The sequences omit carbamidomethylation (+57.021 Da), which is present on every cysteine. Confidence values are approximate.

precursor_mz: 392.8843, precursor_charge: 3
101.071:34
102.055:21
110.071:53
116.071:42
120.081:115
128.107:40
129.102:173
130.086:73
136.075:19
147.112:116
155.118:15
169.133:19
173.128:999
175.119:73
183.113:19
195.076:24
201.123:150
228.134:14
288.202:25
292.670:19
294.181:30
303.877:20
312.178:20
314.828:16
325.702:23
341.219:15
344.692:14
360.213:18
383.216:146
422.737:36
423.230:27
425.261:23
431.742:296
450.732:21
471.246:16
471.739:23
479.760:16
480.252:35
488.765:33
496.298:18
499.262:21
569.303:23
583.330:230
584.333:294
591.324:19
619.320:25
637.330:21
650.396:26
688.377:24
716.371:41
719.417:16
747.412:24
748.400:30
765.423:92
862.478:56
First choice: SLNPN[Deamidated]RVTFK
Match confidence: confident, 99%
Modifications: deamidation on N5
Mass error: +1.0 ppm
Explained intensity: 68%
Bonds covered: 6 of 9
Residues whose order the peaks leave open: S1-L2, R6-T8
Ion assignments:
* 120.081 = imm(F)
* 129.102 = y1-H2O+
* 130.086 = y1-NH3+
* 147.112 = y1+
* 173.128 = a2+
* 183.113 = b2-H2O+
* 201.123 = b2+
* 228.134 = int(LN)
* 294.181 = y2+
* 325.702 = y5++
* 383.216 = y6++
* 422.737 = y7-H2O++
* 423.230 = y7-NH3++
* 431.742 = y7++
* 479.760 = y8-H2O++
* 480.252 = y8-NH3++
* 488.765 = y8++
* 569.303 = int(PN[Deamidated]RVT)
* 650.396 = y5+
* 716.371 = int(PN[Deamidated]RVTF)
* 747.412 = y6-H2O+
* 748.400 = y6-NH3+
* 765.423 = y6+
* 862.478 = y7+

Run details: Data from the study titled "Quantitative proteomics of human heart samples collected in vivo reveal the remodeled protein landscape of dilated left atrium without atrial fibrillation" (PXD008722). The sample was obtained from Homo sapiens. Sample details: material: right atrium biopsy; clinical group: mitral valve regurgitation; fraction: 9. The protease here was trypsin. Mass spectrometer: Q Exactive. Fragmentation method: HCD.